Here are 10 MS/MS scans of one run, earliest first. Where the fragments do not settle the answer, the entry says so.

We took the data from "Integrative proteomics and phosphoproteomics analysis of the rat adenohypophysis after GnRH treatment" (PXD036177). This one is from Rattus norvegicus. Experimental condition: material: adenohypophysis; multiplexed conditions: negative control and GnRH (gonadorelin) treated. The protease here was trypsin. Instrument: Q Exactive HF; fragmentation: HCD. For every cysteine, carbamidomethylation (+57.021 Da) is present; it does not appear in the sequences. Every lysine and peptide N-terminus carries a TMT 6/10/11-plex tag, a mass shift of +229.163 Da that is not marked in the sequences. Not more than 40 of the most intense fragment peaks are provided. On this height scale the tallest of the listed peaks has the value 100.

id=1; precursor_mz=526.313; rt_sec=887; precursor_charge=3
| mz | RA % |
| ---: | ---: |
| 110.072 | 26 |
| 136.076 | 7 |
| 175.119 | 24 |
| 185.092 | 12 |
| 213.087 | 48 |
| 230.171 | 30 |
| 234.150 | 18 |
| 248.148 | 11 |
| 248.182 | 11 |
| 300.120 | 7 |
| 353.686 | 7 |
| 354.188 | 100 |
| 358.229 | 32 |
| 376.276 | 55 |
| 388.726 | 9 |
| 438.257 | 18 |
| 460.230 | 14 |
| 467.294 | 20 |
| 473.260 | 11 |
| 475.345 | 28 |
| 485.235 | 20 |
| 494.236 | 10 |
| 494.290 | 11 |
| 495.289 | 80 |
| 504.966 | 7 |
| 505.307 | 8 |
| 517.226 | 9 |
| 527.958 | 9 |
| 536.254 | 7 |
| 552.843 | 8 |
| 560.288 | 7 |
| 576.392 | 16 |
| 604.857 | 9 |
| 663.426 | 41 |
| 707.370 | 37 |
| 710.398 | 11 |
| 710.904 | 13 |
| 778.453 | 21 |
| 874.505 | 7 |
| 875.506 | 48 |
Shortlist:
#1 QDSPPPKPPR	0.90
Modifications: only the fixed ones
Calculated mass: 1575.9139 Da
Explained intensity: 14%
Measured neutral mass: 1575.917 Da
Matched peaks:
b1: 358.23
cleaved tag: 230.17
y1: 175.12
b2: 473.26
b7^2: 604.86
y8^2: 552.84
b3: 560.29

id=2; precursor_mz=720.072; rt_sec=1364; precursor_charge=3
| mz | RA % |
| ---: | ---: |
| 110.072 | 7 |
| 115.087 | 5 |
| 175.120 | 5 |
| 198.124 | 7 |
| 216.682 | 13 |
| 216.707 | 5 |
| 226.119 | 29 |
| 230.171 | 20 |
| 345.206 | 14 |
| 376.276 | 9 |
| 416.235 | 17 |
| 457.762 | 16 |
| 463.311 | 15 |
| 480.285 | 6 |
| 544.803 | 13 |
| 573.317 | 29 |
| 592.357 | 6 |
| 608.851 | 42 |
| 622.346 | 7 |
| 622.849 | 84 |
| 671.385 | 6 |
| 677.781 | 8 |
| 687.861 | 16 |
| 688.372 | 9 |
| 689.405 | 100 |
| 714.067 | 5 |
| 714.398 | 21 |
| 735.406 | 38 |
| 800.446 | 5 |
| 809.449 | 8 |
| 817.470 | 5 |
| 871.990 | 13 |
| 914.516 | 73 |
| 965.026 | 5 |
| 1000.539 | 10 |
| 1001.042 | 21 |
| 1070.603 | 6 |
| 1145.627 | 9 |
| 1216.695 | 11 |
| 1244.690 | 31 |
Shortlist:
#1 ADGKEEGVPQPESK	0.99
Modifications: only the fixed ones
Calculated mass: 2157.1886 Da
Explained intensity: 78%
Measured neutral mass: 2157.194 Da
Matched peaks:
y4: 689.41
b8^2: 622.85
y6: 914.52
b10^2: 735.41
b8: 1244.69
b7^2: 573.32
int. PQ: 226.12
parent-NH3^3: 714.40
cleaved tag: 230.17
b2: 416.24
y6^2: 457.76
y2: 463.31
y4^2: 345.21
b6^2: 544.80
y12^2: 871.99
a8: 1216.70
y1: 376.28
b7: 1145.63
int. PQ-CO: 198.12
y3: 592.36
b5^2: 480.29
y8: 1070.60
y5-NH3: 800.45
y5: 817.47
parent-H2O^3: 714.07

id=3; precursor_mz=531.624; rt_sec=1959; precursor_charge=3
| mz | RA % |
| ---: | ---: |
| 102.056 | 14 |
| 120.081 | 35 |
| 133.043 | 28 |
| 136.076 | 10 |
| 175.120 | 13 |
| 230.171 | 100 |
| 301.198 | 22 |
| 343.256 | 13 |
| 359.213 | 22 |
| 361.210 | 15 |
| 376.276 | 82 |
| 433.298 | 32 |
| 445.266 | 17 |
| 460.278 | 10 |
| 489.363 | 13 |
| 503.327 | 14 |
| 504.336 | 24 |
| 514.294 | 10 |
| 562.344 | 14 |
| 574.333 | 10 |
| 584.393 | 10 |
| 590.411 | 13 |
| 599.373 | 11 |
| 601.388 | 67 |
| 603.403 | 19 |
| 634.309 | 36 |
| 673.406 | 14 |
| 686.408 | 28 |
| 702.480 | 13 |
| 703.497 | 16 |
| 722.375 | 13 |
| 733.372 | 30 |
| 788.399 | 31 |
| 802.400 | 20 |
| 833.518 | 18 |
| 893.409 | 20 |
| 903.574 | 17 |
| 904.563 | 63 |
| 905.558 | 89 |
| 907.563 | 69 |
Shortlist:
#1 MDSAVCVPQK	0.99
Modifications: only the fixed ones
Calculated mass: 1591.8468 Da
Explained intensity: 39%
Measured neutral mass: 1591.850 Da
Matched peaks:
cleaved tag: 230.17
y1: 376.28
y3: 601.39
b4: 634.31
b5: 733.37
imm C(cam): 133.04
y2: 504.34
y3^2: 301.20
b6: 893.41
b1: 361.21

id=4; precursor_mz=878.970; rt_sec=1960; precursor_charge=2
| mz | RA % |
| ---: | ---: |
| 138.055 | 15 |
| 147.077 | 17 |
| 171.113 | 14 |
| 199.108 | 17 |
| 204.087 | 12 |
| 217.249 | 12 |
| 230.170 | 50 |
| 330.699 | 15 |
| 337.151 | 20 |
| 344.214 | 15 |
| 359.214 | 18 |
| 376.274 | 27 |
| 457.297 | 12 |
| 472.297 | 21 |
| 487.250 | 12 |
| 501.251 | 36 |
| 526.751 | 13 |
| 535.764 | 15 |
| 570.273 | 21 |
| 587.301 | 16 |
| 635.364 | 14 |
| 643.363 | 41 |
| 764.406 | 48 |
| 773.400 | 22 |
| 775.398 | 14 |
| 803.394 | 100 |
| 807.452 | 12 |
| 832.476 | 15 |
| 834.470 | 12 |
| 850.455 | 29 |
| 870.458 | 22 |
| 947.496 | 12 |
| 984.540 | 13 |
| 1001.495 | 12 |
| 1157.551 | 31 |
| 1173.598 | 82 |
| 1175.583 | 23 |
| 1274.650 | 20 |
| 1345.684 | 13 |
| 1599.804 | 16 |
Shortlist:
#1 NISNDATYCIK	0.90
Modifications: only the fixed ones
Calculated mass: 1755.9231 Da
Explained intensity: 17%
Organism: Rattus norvegicus
Measured neutral mass: 1755.925 Da
Matched peaks:
cleaved tag: 230.17
y1: 376.27
parent-NH3^2: 870.46
b5: 773.40
b1: 344.21
y6: 984.54
b2: 457.30

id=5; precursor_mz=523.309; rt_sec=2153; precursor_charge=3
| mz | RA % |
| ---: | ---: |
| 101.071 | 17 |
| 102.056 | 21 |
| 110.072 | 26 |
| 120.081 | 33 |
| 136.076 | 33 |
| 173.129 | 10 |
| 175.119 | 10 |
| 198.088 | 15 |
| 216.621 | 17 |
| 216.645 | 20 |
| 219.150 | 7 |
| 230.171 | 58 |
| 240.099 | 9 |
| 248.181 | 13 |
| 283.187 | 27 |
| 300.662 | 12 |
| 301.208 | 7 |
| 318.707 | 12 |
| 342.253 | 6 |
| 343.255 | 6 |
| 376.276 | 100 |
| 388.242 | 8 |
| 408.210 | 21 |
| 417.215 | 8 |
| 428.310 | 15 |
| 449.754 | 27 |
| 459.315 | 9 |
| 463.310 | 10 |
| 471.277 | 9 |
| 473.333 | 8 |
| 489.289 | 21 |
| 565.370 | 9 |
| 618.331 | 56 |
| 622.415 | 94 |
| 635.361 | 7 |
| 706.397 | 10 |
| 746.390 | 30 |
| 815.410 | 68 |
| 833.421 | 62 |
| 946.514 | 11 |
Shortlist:
#1 ASTEQSIVFK	0.99
Modifications: only the fixed ones
Calculated mass: 1566.9023 Da
Explained intensity: 63%
Measured neutral mass: 1566.905 Da
Matched peaks:
y1: 376.28
y3: 622.42
b6-H2O: 815.41
b6: 833.42
cleaved tag: 230.17
b4: 618.33
imm F: 120.08
b5: 746.39
b3: 489.29
imm E: 102.06
imm Q: 101.07
b7: 946.51
b3-H2O: 471.28
b2: 388.24
b1: 301.21

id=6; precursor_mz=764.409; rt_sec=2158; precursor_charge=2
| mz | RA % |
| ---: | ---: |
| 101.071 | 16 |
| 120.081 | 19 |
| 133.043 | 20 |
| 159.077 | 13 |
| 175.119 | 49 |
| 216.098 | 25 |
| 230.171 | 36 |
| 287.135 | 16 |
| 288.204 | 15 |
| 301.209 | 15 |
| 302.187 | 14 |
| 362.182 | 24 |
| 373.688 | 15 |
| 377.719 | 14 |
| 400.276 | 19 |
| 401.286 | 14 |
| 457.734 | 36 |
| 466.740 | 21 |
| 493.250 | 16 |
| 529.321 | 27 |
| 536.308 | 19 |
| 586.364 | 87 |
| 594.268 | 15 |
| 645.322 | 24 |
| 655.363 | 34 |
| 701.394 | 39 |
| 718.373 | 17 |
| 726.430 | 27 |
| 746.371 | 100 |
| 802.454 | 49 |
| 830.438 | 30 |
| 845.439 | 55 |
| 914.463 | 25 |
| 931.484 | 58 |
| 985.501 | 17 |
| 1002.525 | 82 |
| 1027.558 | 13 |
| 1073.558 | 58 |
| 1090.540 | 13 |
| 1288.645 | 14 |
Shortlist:
#1 ACAVVFDCK	0.50
#2 TQHNGMNNIIR selected as M+1	0.15
#3 ACAVVDFCK	0.05
Measured neutral mass: 1526.803 Da
Matched peaks, assuming the first:
cleaved tag: 230.17
imm C(cam): 133.04
imm F: 120.08
y2: 536.31
b1: 301.21
Another precursor seems to contribute: AVEGCVSASQAATEDGQLLR (3+), giving y1 175.12, y2 288.20, b2 400.28, y3 401.29, b3 529.32, y5 586.36, y6 701.39, b5 746.37, y7 830.44, b6 845.44, y8 931.48, y9 1002.53, y10 1073.56, b9 1090.54, y12 1288.65

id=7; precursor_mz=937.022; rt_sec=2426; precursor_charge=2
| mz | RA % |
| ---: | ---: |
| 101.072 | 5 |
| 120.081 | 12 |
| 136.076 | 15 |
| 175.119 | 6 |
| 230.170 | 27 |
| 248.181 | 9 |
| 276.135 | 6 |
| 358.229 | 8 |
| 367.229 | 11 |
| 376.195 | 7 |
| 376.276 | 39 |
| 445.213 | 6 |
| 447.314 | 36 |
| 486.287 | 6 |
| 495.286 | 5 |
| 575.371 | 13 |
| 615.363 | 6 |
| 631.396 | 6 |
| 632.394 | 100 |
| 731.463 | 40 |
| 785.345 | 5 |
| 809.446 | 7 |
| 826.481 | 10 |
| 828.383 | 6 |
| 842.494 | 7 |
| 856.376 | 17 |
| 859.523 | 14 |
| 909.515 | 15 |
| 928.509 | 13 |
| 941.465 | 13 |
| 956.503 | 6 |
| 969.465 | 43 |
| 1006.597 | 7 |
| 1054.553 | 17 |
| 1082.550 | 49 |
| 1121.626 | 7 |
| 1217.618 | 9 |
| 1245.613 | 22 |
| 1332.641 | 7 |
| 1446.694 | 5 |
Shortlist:
#1 QQIQNDLNQWK	0.90
Modifications: only the fixed ones
Calculated mass: 1872.0259 Da
Explained intensity: 16%
Organism: Rattus norvegicus
Measured neutral mass: 1872.029 Da
Matched peaks:
y1: 376.28
cleaved tag: 230.17
parent-NH3^2: 928.51
b1: 358.23
b6: 956.50
b2: 486.29
imm Q: 101.07

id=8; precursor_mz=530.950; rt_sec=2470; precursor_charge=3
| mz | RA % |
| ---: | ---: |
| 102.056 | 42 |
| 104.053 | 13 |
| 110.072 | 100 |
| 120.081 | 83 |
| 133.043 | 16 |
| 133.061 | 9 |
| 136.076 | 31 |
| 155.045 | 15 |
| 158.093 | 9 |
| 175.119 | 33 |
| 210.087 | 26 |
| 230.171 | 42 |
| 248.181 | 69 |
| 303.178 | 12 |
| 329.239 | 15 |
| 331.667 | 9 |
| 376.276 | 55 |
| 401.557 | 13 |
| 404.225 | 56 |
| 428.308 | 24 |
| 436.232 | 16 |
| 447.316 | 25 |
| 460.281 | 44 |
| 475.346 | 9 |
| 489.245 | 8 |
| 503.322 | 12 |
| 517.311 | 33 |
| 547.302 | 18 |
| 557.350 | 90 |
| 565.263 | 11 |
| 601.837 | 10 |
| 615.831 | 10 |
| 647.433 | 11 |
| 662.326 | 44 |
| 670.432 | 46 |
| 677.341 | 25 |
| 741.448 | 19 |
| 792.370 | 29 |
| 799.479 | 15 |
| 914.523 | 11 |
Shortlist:
#1 VVELEDCITQR	0.99
Modifications: only the fixed ones
Calculated mass: 1589.8286 Da
Explained intensity: 42%
Organism: Rattus norvegicus
Measured neutral mass: 1589.828 Da
Matched peaks:
b3: 557.35
y3: 404.23
b4: 670.43
cleaved tag: 230.17
imm E: 102.06
y4: 517.31
y1: 175.12
y6: 792.37
y5: 677.34
b2: 428.31
imm C(cam): 133.04
b5: 799.48
b1: 329.24
y2: 303.18
y1-NH3: 158.09

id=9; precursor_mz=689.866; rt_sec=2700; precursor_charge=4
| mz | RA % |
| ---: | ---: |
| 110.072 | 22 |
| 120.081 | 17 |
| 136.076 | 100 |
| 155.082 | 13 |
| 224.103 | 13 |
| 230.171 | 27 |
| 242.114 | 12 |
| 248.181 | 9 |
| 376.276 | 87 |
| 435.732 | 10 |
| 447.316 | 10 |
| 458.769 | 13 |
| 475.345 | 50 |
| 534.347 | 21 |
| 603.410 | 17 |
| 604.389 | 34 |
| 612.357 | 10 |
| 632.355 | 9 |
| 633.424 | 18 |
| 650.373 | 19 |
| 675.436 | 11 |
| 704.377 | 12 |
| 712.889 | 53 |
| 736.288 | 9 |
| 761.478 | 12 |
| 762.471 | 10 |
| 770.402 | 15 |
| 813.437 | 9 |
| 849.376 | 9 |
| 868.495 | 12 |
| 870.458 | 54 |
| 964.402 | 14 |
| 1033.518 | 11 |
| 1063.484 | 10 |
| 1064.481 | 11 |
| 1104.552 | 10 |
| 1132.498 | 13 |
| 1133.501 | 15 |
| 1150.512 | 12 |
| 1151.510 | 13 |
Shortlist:
#1 TFATYGYALDPSLDNHQVSAK	0.99
Modifications: only the fixed ones
Calculated mass: 2755.4223 Da
Explained intensity: 61%
Organism: Rattus norvegicus
Measured neutral mass: 2755.435 Da
Matched peaks:
imm Y: 136.08
y1: 376.28
b6: 870.46
y11^2: 712.89
cleaved tag: 230.17
imm H: 110.07
y3: 534.35
b4: 650.37
y4: 633.42
imm F: 120.08
y12^2: 770.40
y5: 761.48
y11-NH3^2: 704.38
b7: 1033.52
b8: 1104.55
y2: 447.32
b5: 813.44
b4-H2O: 632.36

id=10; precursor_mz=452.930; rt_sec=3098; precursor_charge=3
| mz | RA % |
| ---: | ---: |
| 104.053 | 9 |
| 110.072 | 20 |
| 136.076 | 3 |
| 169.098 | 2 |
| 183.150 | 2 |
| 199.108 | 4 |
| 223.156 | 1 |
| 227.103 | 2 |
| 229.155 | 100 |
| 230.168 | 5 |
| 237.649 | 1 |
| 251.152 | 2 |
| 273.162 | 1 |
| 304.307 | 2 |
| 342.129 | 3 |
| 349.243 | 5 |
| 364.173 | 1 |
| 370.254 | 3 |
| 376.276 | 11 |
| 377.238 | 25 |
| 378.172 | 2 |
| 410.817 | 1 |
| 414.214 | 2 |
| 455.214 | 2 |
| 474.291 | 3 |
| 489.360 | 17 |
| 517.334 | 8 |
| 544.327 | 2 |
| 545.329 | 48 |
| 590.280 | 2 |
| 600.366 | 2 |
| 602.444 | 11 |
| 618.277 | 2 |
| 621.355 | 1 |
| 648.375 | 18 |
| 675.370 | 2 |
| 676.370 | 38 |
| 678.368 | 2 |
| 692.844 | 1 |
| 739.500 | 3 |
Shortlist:
#1 FM[Oxidation]ACLLK	0.95
Modifications: oxidation on M2
Calculated mass: 1355.7711 Da
Explained intensity: 23%
Organism: Rattus norvegicus
Measured neutral mass: 1355.768 Da
Matched peaks:
b1: 377.24
y2: 489.36
y3: 602.44
y1: 376.28
imm M: 104.05
cleaved tag: 230.17
a1: 349.24